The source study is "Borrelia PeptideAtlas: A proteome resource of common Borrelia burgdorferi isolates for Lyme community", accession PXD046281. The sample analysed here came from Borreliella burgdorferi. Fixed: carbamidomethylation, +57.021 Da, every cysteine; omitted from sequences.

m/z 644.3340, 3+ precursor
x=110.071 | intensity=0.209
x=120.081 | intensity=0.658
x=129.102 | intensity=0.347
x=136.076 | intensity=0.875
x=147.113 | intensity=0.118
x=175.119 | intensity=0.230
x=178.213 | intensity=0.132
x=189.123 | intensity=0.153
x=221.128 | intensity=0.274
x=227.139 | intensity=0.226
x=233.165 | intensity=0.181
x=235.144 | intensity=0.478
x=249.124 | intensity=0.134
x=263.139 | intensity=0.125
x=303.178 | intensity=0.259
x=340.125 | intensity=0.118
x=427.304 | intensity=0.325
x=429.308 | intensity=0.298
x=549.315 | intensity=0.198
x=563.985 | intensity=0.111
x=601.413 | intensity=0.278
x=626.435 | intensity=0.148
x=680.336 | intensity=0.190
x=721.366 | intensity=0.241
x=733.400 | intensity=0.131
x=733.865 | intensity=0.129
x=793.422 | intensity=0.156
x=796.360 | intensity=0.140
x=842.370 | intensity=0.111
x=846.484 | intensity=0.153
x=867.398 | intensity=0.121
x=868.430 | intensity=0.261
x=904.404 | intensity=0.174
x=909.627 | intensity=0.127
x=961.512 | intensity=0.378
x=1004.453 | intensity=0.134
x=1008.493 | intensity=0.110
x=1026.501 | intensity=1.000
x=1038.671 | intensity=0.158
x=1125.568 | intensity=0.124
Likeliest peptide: unknown
Observed mass: 1929.980 Da